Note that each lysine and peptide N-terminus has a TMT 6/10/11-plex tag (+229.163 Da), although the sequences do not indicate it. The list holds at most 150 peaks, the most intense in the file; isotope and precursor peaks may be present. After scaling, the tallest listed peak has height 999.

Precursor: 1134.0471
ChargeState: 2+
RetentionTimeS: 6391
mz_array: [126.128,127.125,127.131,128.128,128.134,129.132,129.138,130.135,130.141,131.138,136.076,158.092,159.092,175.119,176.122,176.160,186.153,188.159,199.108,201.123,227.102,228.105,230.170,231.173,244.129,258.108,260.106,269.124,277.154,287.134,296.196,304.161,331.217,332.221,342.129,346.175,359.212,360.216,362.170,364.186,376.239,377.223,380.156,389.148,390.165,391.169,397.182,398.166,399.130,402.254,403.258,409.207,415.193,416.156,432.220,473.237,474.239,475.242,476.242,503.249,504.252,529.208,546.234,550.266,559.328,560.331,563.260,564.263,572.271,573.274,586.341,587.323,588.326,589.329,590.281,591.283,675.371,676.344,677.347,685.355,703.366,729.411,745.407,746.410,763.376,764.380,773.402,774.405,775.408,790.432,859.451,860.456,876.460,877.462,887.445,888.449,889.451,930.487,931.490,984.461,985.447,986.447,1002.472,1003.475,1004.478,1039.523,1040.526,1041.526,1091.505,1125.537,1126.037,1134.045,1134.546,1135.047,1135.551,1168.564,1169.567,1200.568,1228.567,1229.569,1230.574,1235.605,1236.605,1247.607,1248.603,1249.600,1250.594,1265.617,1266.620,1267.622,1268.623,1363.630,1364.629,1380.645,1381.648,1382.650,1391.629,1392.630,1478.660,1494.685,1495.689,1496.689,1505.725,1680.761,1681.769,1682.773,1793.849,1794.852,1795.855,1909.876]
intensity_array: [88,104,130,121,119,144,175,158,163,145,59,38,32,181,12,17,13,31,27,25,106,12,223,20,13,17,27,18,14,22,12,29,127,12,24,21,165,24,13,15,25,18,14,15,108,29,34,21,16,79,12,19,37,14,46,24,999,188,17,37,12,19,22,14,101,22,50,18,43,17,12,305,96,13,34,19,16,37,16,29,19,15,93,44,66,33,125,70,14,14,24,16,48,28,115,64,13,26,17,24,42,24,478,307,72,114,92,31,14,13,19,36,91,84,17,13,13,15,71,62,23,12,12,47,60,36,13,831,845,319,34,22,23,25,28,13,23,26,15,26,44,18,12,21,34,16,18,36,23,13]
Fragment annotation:
m/z 175.12: y1
m/z 304.16: y2
m/z 432.22: y3
m/z 563.26: y4
m/z 676.34: y5
m/z 763.38: y6
m/z 876.46: y7
m/z 1039.52: y8
m/z 1168.56: y9
m/z 1265.62: y10
m/z 1380.65: y11
m/z 1494.69: y12
m/z 1680.76: y13
m/z 1793.85: y14
m/z 359.21: b1
m/z 474.24: b2
m/z 587.32: b3
m/z 773.40: b4
m/z 887.45: b5
m/z 1002.47: b6
m/z 1228.57: b8
m/z 1391.63: b9
m/z 158.09: y1-NH3
m/z 287.13: y2-NH3
m/z 415.19: y3-NH3
m/z 546.23: y4-NH3
m/z 1247.61: y10-H2O
m/z 1363.63: y11-NH3
m/z 984.46: b6-H2O
m/z 985.45: b6-NH3
m/z 331.22: a1
m/z 559.33: a3
m/z 745.41: a4
m/z 859.45: a5
m/z 1200.57: a8
m/z 1125.54: prec-NH3++
m/z 1134.05: prec++
m/z 199.11: internal PE-CO
m/z 201.12: internal LS
m/z 227.10: internal PE
m/z 258.11: internal QE
m/z 260.11: internal MQ
m/z 277.15: internal YL
m/z 342.13: internal DPE
m/z 346.18: internal YLS-H2O
m/z 364.19: internal YLS
m/z 389.15: internal MQE
m/z 390.17: internal PEY
m/z 416.16: internal WND
m/z 503.25: internal PEYL
m/z 590.28: internal PEYLS
m/z 703.37: internal PEYLSL
m/z 136.08: Y immonium
m/z 159.09: W immonium
m/z 230.17: whole tag
m/z 126.13: reporter
m/z 127.13: reporter
m/z 127.13: reporter
m/z 128.13: reporter
m/z 128.13: reporter
m/z 129.13: reporter
m/z 129.14: reporter
m/z 130.14: reporter
m/z 130.14: reporter
m/z 131.14: reporter
m/z 176.12: y1 isotope
m/z 228.11: internal PE isotope
m/z 231.17: whole tag isotope
m/z 332.22: a1 isotope
m/z 360.22: b1 isotope
m/z 391.17: internal PEY isotope
m/z 475.24: b2 isotope
m/z 476.24: b2 2nd isotope
m/z 504.25: internal PEYL isotope
m/z 560.33: a3 isotope
m/z 564.26: y4 isotope
m/z 588.33: b3 isotope
m/z 589.33: b3 2nd isotope
m/z 591.28: internal PEYLS isotope
m/z 677.35: y5 isotope
m/z 746.41: a4 isotope
m/z 764.38: y6 isotope
m/z 774.41: b4 isotope
m/z 775.41: b4 2nd isotope
m/z 860.46: a5 isotope
m/z 877.46: y7 isotope
m/z 888.45: b5 isotope
m/z 889.45: b5 2nd isotope
m/z 986.45: b6-NH3 isotope
m/z 1003.48: b6 isotope
m/z 1004.48: b6 2nd isotope
m/z 1040.53: y8 isotope
m/z 1041.53: y8 2nd isotope
m/z 1126.04: prec-NH3++ isotope
m/z 1134.55: prec++ isotope
m/z 1135.05: prec++ 2nd isotope
m/z 1135.55: prec++ 3rd isotope
m/z 1169.57: y9 isotope
m/z 1229.57: b8 isotope
m/z 1230.57: b8 2nd isotope
m/z 1248.60: y10-H2O isotope
m/z 1249.60: y10-H2O 2nd isotope
m/z 1250.59: y10-H2O 3rd isotope
m/z 1266.62: y10 isotope
m/z 1267.62: y10 2nd isotope
m/z 1268.62: y10 3rd isotope
m/z 1364.63: y11-NH3 isotope
m/z 1381.65: y11 isotope
m/z 1382.65: y11 2nd isotope
m/z 1392.63: b9 isotope
m/z 1495.69: y12 isotope
m/z 1496.69: y12 2nd isotope
m/z 1681.77: y13 isotope
m/z 1682.77: y13 2nd isotope
m/z 1794.85: y14 isotope
m/z 1795.86: y14 2nd isotope
Interpretation: EDLWNDPEYLSLMQER, confident, 99%
Chemical formula: C97[13C]4H152N23[15N]O33S | Bonds covered: 15 of 15 | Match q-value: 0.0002 | Protein match: Protein NipSnap (Nipsnap, Q9VXK0) | Taxon: Drosophila melanogaster | Stretches of unproven order: none

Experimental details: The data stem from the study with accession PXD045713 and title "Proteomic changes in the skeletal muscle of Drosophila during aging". The sample was taken from Drosophila melanogaster. Experimental condition: run type: fraction series; strain: w1118; material: thorax (skeletal muscle), male; mixed conditions: age 1 week and 8 weeks; fraction: 8. Digestion enzyme: trypsin. The mass spectrometer used was Orbitrap Fusion, with HCD as the fragmentation method.